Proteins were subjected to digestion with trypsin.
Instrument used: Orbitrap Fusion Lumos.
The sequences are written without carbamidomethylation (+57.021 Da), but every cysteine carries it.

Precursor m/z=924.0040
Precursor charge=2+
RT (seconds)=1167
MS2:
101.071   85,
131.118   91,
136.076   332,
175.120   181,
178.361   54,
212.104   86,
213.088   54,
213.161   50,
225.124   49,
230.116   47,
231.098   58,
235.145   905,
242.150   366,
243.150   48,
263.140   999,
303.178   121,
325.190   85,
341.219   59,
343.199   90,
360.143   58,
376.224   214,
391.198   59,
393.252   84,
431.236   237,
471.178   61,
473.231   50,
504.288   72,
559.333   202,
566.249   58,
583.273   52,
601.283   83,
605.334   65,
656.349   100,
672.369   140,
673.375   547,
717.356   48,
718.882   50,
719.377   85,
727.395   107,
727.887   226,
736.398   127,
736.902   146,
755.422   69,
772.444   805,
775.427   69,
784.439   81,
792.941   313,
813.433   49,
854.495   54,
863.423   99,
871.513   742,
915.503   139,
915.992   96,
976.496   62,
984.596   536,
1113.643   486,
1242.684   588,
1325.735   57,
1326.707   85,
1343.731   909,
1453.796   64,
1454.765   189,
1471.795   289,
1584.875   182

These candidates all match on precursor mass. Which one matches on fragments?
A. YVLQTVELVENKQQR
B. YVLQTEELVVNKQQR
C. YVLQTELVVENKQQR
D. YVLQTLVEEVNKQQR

B, YVLQTEELVVNKQQR. How many b and y ions does each candidate match? 16 for A, 22 for B, 17 for C and 17 for D.

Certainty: 99%
Peak identities:
ion	m/z
b2	263.140
y11	1343.731
a2	235.145
y6	772.444
y7	871.513
y10	1242.684
y5	673.375
y8	984.596
y9	1113.643
int LQ	242.150
Imm-Y	136.076
y13^2	792.941
y12	1471.795
y3	431.236
y12-NH3^2	727.887
b3	376.224
y4	559.333
y12-NH3	1454.765
y13	1584.875
y1	175.120
y12^2 isotope	736.902
y11^2	672.369
p-NH3^2	915.503
y12^2	736.398
y2	303.178
y12-H2O^2	727.395
y5-NH3	656.349
b7	863.423
int LQT	343.199
int QT-H2O	212.104
int LQT-H2O	325.190
Imm-Q	101.071
y11-NH3	1326.707
b4	504.288
y6-NH3	755.422
b5	605.334
b8	976.496
int VLQ	341.219
int TE	231.098
int TEE	360.143
int TE-H2O	213.088
y7-NH3	854.495
int VL	213.161
int QT	230.116